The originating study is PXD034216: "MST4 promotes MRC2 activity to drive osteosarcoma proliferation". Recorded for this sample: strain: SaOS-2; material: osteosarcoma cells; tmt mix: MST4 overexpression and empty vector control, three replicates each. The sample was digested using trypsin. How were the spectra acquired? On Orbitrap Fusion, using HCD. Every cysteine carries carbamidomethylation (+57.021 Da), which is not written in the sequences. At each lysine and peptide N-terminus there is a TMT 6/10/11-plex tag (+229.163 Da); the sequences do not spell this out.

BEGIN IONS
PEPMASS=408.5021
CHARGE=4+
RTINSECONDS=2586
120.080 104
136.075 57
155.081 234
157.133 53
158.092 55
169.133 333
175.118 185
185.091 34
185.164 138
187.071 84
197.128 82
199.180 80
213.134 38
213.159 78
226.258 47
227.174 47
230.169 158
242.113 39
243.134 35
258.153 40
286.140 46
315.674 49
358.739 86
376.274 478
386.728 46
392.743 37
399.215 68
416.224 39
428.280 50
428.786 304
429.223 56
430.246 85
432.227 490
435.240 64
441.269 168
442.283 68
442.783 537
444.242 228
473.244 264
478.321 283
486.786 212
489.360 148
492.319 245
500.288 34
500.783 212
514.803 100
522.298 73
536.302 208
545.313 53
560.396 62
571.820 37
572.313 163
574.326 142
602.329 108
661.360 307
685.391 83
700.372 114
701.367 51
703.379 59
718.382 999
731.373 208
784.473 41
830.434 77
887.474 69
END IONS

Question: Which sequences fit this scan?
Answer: ERN(deam)GLSLAALK, confident

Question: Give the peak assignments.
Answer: cleaved tag (230.169), b_3++ (315.674), y_1 (376.274), b_6-H2O++ (435.240), b_6++ (444.242), y_2 (489.360), b_7++ (500.783), b_8++ (536.302), y_3 (560.396), b_9++ (571.820), b_6 (887.474)